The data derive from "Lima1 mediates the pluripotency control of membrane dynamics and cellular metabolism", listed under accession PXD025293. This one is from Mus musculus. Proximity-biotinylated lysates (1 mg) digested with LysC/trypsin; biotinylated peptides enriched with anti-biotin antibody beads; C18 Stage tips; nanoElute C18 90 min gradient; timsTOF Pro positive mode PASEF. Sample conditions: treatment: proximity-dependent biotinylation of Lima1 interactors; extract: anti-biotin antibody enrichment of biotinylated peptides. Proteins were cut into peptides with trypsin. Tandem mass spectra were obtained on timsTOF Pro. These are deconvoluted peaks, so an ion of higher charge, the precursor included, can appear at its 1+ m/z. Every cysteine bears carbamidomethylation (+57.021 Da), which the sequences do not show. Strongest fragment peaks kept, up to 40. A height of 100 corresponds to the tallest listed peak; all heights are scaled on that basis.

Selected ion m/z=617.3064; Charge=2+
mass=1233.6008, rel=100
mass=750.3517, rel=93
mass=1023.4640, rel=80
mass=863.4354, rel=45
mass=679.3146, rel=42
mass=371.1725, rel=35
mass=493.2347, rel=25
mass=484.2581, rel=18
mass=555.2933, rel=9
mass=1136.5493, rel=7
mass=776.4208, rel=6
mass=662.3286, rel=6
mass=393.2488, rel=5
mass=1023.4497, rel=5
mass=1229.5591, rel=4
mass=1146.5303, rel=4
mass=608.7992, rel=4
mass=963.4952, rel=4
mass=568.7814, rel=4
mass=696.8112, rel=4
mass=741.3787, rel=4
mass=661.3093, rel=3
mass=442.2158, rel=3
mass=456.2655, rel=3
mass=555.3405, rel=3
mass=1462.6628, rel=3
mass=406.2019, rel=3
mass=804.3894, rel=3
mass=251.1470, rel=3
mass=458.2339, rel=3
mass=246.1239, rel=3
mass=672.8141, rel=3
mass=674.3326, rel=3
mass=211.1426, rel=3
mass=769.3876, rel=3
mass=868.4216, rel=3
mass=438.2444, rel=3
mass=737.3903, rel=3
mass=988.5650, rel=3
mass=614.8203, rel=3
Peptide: PICIAWSSSGR (0.99)
Elemental formula: C53H84N16O16S
Calculated monoisotopic mass: 1232.5972 Da
Mass error: +0.9 ppm
Intensity explained: 85%
Cleavages seen: 7 of 10
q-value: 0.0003
Protein: Deubiquitinating protein VCPIP1 (Vcpip1, Q8CDG3)
Protein positions: 341-351
Organism: Mus musculus
Order not fixed by the main ion series: S8-R11
Assigned peaks: 1233.6008 [p] | 750.3517 [y(7)] | 1023.4640 [y(9)] | 863.4354 [y(8)] | 679.3146 [y(6)] | 371.1725 [b(3)] | 493.2347 [y(5)] | 484.2581 [b(4)] | 555.2933 [b(5)] | 1136.5493 [y(10)] | 568.7814 [y(10)++] | 741.3787 [b(6)] | 661.3093 [y(6)-H2O] | 456.2655 [a(4)] | 406.2019 [y(4)] | 211.1426 [b(2)]